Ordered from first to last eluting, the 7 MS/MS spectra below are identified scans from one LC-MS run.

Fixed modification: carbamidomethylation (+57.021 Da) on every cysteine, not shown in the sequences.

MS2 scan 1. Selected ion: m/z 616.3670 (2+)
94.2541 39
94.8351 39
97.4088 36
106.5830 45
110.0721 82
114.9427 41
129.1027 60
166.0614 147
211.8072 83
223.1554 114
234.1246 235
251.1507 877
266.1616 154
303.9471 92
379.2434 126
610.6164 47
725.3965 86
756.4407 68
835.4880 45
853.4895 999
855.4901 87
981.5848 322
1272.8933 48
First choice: LHKPPRVQEK (highly likely)
Formula: C55H94N18O14; Precursor mass error: -0.2 ppm; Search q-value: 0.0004; Protein's organism: Mus musculus; Residues the ladder does not order: L1-H2, P5-K10
Peak assignments:
94.2541 39 none
94.8351 39 none
97.4088 36 none
106.5830 45 none
110.0721 82 Imm-H
114.9427 41 none
129.1027 60 y1-H2O
166.0614 147 none
211.8072 83 none
223.1554 114 a2
234.1246 235 none
251.1507 877 b2
266.1616 154 internal-HK
303.9471 92 none
379.2434 126 b3
610.6164 47 none
725.3965 86 none
756.4407 68 y6
835.4880 45 none
853.4895 999 y7
855.4901 87 none
981.5848 322 y8
1272.8933 48 none

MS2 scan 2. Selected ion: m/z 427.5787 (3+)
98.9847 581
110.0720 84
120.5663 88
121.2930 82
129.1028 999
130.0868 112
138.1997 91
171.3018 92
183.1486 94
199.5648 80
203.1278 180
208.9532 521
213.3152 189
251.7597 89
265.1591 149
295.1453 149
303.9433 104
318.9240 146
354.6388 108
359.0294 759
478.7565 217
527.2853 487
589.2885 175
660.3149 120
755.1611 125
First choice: KVPPAKAPEESK (highly likely)
Formula: C57H97N15O18; Precursor mass error: +0.5 ppm; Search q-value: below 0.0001; Protein's organism: Mus musculus; Residues the ladder does not order: K1-V2, P4-K6, P8-K12
Peak assignments:
98.9847 581 none
110.0720 84 none
120.5663 88 none
121.2930 82 none
129.1028 999 y1-H2O
130.0868 112 y1-NH3
138.1997 91 none
171.3018 92 none
183.1486 94 none
199.5648 80 none
203.1278 180 b4-NH3^2
208.9532 521 none
213.3152 189 none
251.7597 89 none
265.1591 149 none
295.1453 149 y5^2
303.9433 104 none
318.9240 146 none
354.6388 108 none
359.0294 759 none
478.7565 217 y9^2
527.2853 487 y10^2
589.2885 175 y5
660.3149 120 y6
755.1611 125 none

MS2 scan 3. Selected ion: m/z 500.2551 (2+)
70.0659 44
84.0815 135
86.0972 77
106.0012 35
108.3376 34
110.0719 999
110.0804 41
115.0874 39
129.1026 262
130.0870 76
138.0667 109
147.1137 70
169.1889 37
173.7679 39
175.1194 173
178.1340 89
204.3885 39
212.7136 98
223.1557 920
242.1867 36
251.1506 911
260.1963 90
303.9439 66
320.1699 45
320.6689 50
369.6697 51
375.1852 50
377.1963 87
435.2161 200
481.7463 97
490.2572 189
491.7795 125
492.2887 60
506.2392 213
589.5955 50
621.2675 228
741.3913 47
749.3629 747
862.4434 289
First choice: HLKDEMAR (almost certain)
Formula: C41H70N14O13S; Precursor mass error: -1.1 ppm; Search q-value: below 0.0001; Protein's organism: Mus musculus; Residues the ladder does not order: M6-A7
Peak assignments:
70.0659 44 none
84.0815 135 Imm-K-NH3
86.0972 77 Imm-L/I
106.0012 35 none
108.3376 34 none
110.0719 999 Imm-H
110.0804 41 none
115.0874 39 none
129.1026 262 none
130.0870 76 none
138.0667 109 none
147.1137 70 none
169.1889 37 none
173.7679 39 none
175.1194 173 y1
178.1340 89 none
204.3885 39 none
212.7136 98 none
223.1557 920 a2
242.1867 36 internal-LK
251.1506 911 b2
260.1963 90 none
303.9439 66 none
320.1699 45 none
320.6689 50 none
369.6697 51 none
375.1852 50 y6^2
377.1963 87 y3
435.2161 200 none
481.7463 97 none
490.2572 189 none
491.7795 125 none
492.2887 60 none
506.2392 213 y4
589.5955 50 none
621.2675 228 y5
741.3913 47 none
749.3629 747 y6
862.4434 289 y7

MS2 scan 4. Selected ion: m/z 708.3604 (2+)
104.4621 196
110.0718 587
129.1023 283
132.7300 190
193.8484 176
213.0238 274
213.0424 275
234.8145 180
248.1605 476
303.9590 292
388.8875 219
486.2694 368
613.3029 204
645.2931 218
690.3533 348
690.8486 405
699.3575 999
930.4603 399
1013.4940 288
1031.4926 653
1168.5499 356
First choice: ESERVTVETHTK (highly likely)
Formula: C58H98N18O23; Precursor mass error: +0.7 ppm; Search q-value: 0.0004; Protein's organism: Mus musculus; Residues the ladder does not order: E1-E8, T11-K12
Peak assignments:
104.4621 196 none
110.0718 587 Imm-H
129.1023 283 y1-H2O
132.7300 190 none
193.8484 176 none
213.0238 274 none
213.0424 275 none
234.8145 180 none
248.1605 476 y2
303.9590 292 none
388.8875 219 none
486.2694 368 y4
613.3029 204 none
645.2931 218 none
690.3533 348 none
690.8486 405 none
699.3575 999 prec-H2O^2
930.4603 399 b8
1013.4940 288 b9-H2O
1031.4926 653 b9
1168.5499 356 b10

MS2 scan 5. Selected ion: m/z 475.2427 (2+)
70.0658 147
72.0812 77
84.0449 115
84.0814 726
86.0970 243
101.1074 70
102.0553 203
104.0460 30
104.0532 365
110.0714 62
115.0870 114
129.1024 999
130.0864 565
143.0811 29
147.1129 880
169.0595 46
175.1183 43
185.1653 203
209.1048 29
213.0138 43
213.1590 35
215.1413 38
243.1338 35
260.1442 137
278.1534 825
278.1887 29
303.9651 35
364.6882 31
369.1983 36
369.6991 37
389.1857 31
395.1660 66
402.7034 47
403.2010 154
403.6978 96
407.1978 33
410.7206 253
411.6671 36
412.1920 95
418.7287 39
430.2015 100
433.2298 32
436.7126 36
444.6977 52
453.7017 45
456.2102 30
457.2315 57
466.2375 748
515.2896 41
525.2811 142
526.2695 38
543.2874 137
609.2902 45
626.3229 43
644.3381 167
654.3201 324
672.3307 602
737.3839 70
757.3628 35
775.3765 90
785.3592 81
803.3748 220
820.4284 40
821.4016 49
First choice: EGSRLEMK (almost certain)
Formula: C38H68N12O14S; Precursor mass error: +1.0 ppm; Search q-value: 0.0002; Protein's organism: Mus musculus; Residues the ladder does not order: G2-R4
Peak assignments:
70.0658 147 none
72.0812 77 none
84.0449 115 Imm-E-H2O
84.0814 726 Imm-K-NH3
86.0970 243 Imm-L/I
101.1074 70 Imm-K
102.0553 203 a1
104.0460 30 none
104.0532 365 Imm-M
110.0714 62 none
115.0870 114 none
129.1024 999 y1-H2O
130.0864 565 y1-NH3
143.0811 29 none
147.1129 880 y1
169.0595 46 b2-H2O
175.1183 43 none
185.1653 203 none
209.1048 29 none
213.0138 43 none
213.1590 35 none
215.1413 38 none
243.1338 35 internal-LE
260.1442 137 y2-H2O
278.1534 825 y2
278.1887 29 none
303.9651 35 none
364.6882 31 none
369.1983 36 none
369.6991 37 none
389.1857 31 y3-H2O
395.1660 66 none
402.7034 47 none
403.2010 154 none
403.6978 96 none
407.1978 33 y3
410.7206 253 y7^2
411.6671 36 none
412.1920 95 b4-H2O
418.7287 39 none
430.2015 100 b4
433.2298 32 none
436.7126 36 none
444.6977 52 none
453.7017 45 none
456.2102 30 none
457.2315 57 none
466.2375 748 prec-H2O^2
515.2896 41 a5
525.2811 142 b5-H2O
526.2695 38 none
543.2874 137 b5
609.2902 45 none
626.3229 43 none
644.3381 167 a6
654.3201 324 b6-H2O
672.3307 602 b6
737.3839 70 none
757.3628 35 none
775.3765 90 a7
785.3592 81 b7-H2O
803.3748 220 b7
820.4284 40 y7
821.4016 49 none

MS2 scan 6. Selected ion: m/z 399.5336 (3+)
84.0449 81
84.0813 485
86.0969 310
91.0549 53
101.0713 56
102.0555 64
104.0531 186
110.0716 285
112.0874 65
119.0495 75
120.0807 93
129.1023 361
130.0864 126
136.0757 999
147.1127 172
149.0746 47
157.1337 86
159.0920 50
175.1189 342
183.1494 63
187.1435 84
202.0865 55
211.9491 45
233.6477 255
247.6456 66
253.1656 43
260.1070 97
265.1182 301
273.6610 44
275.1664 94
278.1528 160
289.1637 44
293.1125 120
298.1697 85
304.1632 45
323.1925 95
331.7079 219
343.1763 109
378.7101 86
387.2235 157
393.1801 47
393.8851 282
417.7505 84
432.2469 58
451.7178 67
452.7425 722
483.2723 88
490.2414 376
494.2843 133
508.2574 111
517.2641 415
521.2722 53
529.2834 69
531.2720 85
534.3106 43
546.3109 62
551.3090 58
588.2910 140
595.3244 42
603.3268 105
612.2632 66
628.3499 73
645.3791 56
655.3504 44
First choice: YEMQVSAGRR (almost certain)
Formula: C49H81N17O16S; Precursor mass error: +1.8 ppm; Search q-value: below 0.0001; Protein's organism: Mus musculus; Residues the ladder does not order: S6-R9
Peak assignments:
84.0449 81 Imm-E-H2O
84.0813 485 none
86.0969 310 none
91.0549 53 none
101.0713 56 Imm-Q
102.0555 64 Imm-E
104.0531 186 Imm-M
110.0716 285 none
112.0874 65 Imm-R-NH3
119.0495 75 none
120.0807 93 none
129.1023 361 none
130.0864 126 none
136.0757 999 Imm-Y
147.1127 172 none
149.0746 47 none
157.1337 86 none
159.0920 50 none
175.1189 342 y1
183.1494 63 none
187.1435 84 none
202.0865 55 none
211.9491 45 none
233.6477 255 none
247.6456 66 none
253.1656 43 none
260.1070 97 internal-MQ
265.1182 301 a2
273.6610 44 y5^2
275.1664 94 none
278.1528 160 none
289.1637 44 none
293.1125 120 b2
298.1697 85 none
304.1632 45 none
323.1925 95 y6^2
331.7079 219 none
343.1763 109 none
378.7101 86 y7-NH3^2
387.2235 157 y7^2
393.1801 47 none
393.8851 282 none
417.7505 84 none
432.2469 58 none
451.7178 67 none
452.7425 722 y8^2
483.2723 88 none
490.2414 376 none
494.2843 133 none
508.2574 111 y9-H2O^2
517.2641 415 y9^2
521.2722 53 none
529.2834 69 y5-NH3
531.2720 85 none
534.3106 43 none
546.3109 62 y5
551.3090 58 none
588.2910 140 none
595.3244 42 none
603.3268 105 none
612.2632 66 none
628.3499 73 y6-NH3
645.3791 56 y6
655.3504 44 none

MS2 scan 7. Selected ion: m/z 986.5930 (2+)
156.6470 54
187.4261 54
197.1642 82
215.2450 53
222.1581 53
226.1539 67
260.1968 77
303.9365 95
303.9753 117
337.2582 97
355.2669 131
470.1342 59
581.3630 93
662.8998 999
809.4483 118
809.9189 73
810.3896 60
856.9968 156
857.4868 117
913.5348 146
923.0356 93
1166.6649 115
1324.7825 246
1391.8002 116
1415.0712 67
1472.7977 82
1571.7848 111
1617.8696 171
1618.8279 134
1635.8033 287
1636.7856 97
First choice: KLLPEPKPQPKEEVVLK (highly likely)
Formula: C92H158N22O25; Precursor mass error: -2.7 ppm; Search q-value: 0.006; Protein's organism: Mus musculus; Residues the ladder does not order: K1-L3, P4-E5, P6-K7, P8-V15
Peak assignments:
156.6470 54 none
187.4261 54 none
197.1642 82 none
215.2450 53 none
222.1581 53 none
226.1539 67 none
260.1968 77 y2
303.9365 95 none
303.9753 117 none
337.2582 97 b3-H2O
355.2669 131 b3
470.1342 59 none
581.3630 93 b5
662.8998 999 none
809.4483 118 y14^2
809.9189 73 none
810.3896 60 none
856.9968 156 b15^2
857.4868 117 y15-NH3^2
913.5348 146 b16^2
923.0356 93 none
1166.6649 115 y10
1324.7825 246 none
1391.8002 116 y12
1415.0712 67 none
1472.7977 82 none
1571.7848 111 none
1617.8696 171 none
1618.8279 134 none
1635.8033 287 none
1636.7856 97 none

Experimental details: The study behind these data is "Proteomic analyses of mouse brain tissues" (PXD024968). The sample was sourced from Mus musculus. The protease here was trypsin. Recorded with HCD fragmentation (instrument: Q Exactive HF).